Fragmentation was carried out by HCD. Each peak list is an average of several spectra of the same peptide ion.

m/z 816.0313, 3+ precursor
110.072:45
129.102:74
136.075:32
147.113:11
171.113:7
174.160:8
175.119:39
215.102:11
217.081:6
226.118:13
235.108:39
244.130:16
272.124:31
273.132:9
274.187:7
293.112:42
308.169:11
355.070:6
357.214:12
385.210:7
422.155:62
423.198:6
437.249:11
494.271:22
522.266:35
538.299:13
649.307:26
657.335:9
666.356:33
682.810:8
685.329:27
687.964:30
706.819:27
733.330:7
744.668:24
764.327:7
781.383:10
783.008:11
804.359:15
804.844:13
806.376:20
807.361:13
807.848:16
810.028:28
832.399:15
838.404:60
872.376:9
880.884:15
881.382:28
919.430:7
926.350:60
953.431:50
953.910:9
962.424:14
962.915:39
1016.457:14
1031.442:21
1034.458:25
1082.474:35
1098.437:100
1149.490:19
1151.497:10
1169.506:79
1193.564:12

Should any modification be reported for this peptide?
Yes. Mods: deamidation on N10.

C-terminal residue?
It is arginine (R).

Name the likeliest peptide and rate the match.
VDGLHYFSDN(+0.98)KSEDGDQTYVR
ID confidence: 99%

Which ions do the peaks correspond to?
y_10 (1169.51); y_7 (838.40); y_8 (953.43); imm. H (110.07); internal-FS (235.11); y_16 2+ (962.92); y_1 (175.12); b_5 (522.27); y_9 (1082.47); y_5 (666.36); imm. Y (136.08); b_3 (272.12); y_15 2+ (881.38); prec-H2O 3+ (810.03); y_12 2+ (706.82); b_6 (685.33); y_11 2+ (649.31); b_9 (1034.46); y_19 3+ (744.67); a_5 (494.27); y_17 2+ (1031.44); b_10 (1149.49); a_3 (244.13); y_14 2+ (807.85); b_7 (832.40); y_4 (538.30); b_14 2+ (804.84); a_4 (357.21); y_3 (437.25); internal-GLH (308.17); y_20 3+ (783.01); b_2 (215.10); y_10-H2O (1151.50); y_6 (781.38); a_6 (657.34); y_15-H2O 2+ (872.38); b_3 isotope (273.13); y_16-H2O 2+ (953.91); b_12 2+ (682.81); b_8 (919.43); b_4 (385.21); y_2 (274.19); y_13 2+ (764.33); internal-GL (171.11); internal-DGLH (423.20); internal-SE (217.08)